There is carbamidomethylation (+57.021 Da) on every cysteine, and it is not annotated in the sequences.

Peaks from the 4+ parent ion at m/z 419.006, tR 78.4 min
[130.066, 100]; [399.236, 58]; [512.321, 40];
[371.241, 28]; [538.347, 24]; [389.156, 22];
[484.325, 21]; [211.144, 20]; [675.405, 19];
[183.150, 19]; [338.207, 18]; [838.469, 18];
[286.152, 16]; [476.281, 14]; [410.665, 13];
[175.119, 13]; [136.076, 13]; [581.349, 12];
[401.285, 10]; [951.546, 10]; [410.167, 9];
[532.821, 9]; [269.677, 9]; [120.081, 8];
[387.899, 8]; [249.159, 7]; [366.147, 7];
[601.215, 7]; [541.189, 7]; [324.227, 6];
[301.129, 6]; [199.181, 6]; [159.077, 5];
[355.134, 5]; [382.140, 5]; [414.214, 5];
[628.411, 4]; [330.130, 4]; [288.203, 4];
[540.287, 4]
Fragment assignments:
y1 +R	175.119
y2 +L	288.203
y3 +L	401.285
y4 +H	538.347
y4++	269.677
y5 +H	675.405
y5++	338.207
y6 +Y	838.469
y7 +I	951.546
y7++	476.281
y8++ +L	532.821
y9++ +P	581.349
y9+++	387.899
b2 +RE	286.152
b3 +L	399.236
b4 +L	512.321
a3	371.241
a4	484.325
int LP-CO	183.150
int LP	211.144
int YH	301.129
int LLP	324.227
int IYH	414.214
imm(Y)	136.076
Interpretation: RELLPLIYHHLLR (prob. 99%)
From protein: Treacle protein (TCOF1, Q13428) | Protein positions: 8-20 | Taxon: Homo sapiens | Precursor neutral mass: 1671.995 Da | Residues the ladder does not order: R1-E2

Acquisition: Sample organism: Homo sapiens. The sample: treatment: SP1 motif DNA; method: label-free; digestion: trypsin and LysC. Digestion was done with trypsin. Ion dissociation was performed by HCD.